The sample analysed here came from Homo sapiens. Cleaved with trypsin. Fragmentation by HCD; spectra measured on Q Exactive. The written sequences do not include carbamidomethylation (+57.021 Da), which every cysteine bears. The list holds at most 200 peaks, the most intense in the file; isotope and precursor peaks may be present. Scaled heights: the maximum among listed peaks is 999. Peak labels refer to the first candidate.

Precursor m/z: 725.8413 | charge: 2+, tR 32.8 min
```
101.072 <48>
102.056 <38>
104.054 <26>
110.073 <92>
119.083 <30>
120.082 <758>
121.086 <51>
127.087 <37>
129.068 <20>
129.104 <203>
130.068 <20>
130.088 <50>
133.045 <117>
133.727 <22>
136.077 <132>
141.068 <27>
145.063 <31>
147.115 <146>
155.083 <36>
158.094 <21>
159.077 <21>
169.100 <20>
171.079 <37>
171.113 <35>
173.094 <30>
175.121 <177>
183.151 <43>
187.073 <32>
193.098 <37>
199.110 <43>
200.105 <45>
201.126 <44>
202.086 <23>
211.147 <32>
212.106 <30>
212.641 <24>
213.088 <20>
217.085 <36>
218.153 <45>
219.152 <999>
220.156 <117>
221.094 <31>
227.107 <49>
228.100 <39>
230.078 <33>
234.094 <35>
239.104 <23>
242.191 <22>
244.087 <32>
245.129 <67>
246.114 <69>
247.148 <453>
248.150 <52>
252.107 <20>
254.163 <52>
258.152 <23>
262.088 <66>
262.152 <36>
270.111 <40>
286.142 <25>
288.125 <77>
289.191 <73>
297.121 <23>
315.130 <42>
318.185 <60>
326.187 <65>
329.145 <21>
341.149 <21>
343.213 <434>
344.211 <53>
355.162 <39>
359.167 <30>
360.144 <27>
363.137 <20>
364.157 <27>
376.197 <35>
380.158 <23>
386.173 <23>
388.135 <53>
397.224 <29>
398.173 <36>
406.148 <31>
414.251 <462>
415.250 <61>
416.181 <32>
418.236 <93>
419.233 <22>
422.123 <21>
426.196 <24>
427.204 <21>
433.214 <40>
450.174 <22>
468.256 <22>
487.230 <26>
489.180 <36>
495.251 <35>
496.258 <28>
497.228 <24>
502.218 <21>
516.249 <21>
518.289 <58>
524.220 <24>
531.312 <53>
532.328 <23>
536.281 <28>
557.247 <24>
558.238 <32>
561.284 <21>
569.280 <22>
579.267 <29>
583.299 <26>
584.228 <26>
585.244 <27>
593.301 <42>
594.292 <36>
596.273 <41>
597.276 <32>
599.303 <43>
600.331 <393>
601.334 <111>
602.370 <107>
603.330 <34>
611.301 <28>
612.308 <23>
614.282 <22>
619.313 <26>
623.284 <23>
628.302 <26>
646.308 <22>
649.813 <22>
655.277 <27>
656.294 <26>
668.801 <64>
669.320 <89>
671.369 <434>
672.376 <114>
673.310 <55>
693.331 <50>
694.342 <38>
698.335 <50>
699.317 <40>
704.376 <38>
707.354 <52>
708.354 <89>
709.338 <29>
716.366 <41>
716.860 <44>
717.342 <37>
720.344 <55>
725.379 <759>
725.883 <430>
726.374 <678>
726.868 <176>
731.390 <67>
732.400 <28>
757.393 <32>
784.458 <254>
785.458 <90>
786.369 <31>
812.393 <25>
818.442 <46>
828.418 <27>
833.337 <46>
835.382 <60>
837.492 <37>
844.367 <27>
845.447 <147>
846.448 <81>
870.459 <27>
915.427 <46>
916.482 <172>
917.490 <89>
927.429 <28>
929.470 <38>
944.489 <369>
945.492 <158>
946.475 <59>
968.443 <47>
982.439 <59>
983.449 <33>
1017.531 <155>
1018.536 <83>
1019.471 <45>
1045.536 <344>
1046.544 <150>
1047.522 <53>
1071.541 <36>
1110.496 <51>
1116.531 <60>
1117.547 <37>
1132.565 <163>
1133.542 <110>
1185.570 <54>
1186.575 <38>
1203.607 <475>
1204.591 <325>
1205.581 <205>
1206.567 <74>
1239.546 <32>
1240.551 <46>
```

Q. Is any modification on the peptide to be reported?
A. No reportable modification.

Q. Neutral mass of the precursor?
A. Mass (neutral) 1449.668 Da, computed as (m/z − 1.00728) × 2.

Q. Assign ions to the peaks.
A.
y1 +R	175.12
y3 +PA	343.21
y4 +A	414.25
y5 +W	600.33
y6 +A	671.37
y7 +L	784.46
y8 +C	944.49
y9 +T	1045.54
b2 +SG	145.06
b3 +T	246.11
b4 +C	406.15
y1-NH3	158.09
y3-NH3	326.19
y4-NH3	397.22
y5-NH3	583.30
b3-H2O	228.10
b4-H2O	388.14
b5-H2O	489.18
b8-H2O	833.34
int(TCT)	363.14
int(CTC)	422.12
imm. C(cam)	133.05
y5 iso1	601.33
y6 iso1	672.38
y7 iso1	785.46
y8 iso1	945.49
y9 iso1	1046.54

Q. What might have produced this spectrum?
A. SGTCTCLAWAPAR
Match confidence: 99%
Lower-ranked matches: -

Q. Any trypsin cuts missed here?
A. No.

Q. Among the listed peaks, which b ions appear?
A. b2, b3 and b4.